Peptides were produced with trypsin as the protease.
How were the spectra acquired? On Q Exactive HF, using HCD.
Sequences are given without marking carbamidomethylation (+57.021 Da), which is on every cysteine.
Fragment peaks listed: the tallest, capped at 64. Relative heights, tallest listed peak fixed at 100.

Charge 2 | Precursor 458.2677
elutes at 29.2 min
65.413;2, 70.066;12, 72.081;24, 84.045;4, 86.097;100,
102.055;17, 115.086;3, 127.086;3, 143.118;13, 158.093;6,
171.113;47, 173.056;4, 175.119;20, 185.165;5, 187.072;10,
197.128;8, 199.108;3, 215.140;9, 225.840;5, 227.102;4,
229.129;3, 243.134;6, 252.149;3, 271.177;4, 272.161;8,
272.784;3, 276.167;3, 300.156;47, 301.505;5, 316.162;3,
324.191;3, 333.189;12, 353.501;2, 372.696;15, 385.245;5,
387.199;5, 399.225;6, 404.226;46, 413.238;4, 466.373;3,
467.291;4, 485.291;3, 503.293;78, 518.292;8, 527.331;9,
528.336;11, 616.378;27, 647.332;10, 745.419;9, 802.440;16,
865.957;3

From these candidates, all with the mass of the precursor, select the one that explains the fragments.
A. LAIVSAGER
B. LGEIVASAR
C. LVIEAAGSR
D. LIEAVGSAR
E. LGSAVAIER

B fits best. b and y ion matches: 2 for A, 11 for B, 2 for C, 3 for D and 4 for E.

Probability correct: 0.99
Fragment assignments: 86.097 imm L/I | 503.293 y5 | 300.156 b3 | 171.113 b2 | 404.226 y4 | 616.378 y6 | 72.081 imm V | 175.119 y1 | 102.055 imm E | 802.440 y8 | 143.118 a2 | 333.189 y3 | 187.072 internal GE | 745.419 y7 | 215.140 internal EI-CO | 272.161 a3 | 399.225 internal GEIV | 243.134 internal EI | 158.093 y1-NH3 | 387.199 y4-NH3 | 385.245 a4 | 413.238 b4 | 84.045 imm E-H2O | 229.129 y2-NH3 | 252.149 y5++ | 316.162 y3-NH3